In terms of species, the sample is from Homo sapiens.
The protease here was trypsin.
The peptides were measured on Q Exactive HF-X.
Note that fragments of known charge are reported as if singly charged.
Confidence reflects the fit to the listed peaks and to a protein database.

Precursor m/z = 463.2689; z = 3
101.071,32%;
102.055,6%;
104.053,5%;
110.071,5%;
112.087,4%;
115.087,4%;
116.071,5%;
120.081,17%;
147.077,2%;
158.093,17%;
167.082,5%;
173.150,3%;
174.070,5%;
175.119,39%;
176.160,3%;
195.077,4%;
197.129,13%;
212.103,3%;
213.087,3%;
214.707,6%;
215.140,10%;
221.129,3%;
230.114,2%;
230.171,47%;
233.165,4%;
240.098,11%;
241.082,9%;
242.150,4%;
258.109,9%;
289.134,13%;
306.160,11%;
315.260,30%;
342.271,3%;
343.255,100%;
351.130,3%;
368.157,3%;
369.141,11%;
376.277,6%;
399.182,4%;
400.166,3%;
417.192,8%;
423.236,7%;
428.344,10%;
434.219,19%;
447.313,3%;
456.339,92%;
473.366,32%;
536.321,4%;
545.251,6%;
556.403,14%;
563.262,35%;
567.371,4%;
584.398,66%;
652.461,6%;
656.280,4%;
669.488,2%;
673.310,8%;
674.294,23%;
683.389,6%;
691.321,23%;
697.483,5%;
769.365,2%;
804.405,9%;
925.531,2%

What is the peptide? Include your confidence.
(tmt)-LLQLQEQMR
Confidence: firm, 99%

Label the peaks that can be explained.
- y1, 175.119
- y2, 306.160
- y3, 434.219
- y4, 563.262
- y5, 691.321
- y6, 804.405
- b1, 343.255
- b2, 456.339
- b3, 584.398
- b4, 697.483
- y1-NH3, 158.093
- y2-NH3, 289.134
- y3-NH3, 417.192
- y4-H2O, 545.251
- y5-H2O, 673.310
- y5-NH3, 674.294
- b3-NH3, 567.371
- a1, 315.260
- a2, 428.344
- a3, 556.403
- a4, 669.488
- internal-QE-CO, 230.114
- internal-QE-H2O, 240.098
- internal-LQ, 242.150
- internal-QE, 258.109
- Q immonium, 101.071
- E immonium, 102.055
- M immonium, 104.053
- R-NH3 immonium, 112.087
- whole tag, 230.171

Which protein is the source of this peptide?
Desmoplakin (DSP, P15924), residues 142 to 150.

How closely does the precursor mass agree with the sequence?
That is an error of -0.5 ppm, since the calculated m/z is 463.2691.

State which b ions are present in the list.
b1, b2, b3 and b4.